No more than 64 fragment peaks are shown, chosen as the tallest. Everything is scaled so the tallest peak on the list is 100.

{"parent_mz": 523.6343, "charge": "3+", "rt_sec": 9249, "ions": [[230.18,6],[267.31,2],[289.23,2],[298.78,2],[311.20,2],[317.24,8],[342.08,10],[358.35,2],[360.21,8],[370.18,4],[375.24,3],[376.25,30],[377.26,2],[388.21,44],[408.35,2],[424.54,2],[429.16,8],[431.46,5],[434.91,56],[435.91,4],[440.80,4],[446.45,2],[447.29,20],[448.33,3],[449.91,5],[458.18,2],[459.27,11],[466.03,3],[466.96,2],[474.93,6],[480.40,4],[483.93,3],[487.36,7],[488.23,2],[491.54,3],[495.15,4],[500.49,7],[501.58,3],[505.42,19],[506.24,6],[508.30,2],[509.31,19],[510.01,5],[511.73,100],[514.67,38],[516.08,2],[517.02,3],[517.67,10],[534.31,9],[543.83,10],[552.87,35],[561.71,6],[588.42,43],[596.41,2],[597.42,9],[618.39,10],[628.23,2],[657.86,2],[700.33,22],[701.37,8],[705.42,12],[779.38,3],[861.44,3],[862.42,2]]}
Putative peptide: (tmt)-LLEFESSSAK(tmt) [90%]
Modifications: a TMT 6/10/11-plex tag on the N-terminus and a TMT 6/10/11-plex tag on K10; Cleavages seen: 4 of 9; Observed mass: 1567.881 Da; Order not fixed by the main ion series: L1-E5
Peak labels:
y1: 376.25
y2: 447.29
y3: 534.31
b5: 861.44
b9^2: 597.42
b7-H2O^2: 509.31
b8-H2O^2: 552.87
b9-H2O^2: 588.42
prec-H2O^3: 517.67
y1 13C: 377.26
y2 13C: 448.33
b5 13C: 862.42

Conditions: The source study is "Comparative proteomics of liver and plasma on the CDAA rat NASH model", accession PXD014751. Sample species: Rattus norvegicus. The sample: strain: Han Wistar (RjHan:WI); time: 12 weeks on diet; diet: CDAA and CSAA animals mixed in one TMT plex. For digestion, trypsin was used. Which instrument and fragmentation? Orbitrap Fusion Lumos and CID. MS2 resolution: low (0.5 m/z tolerance).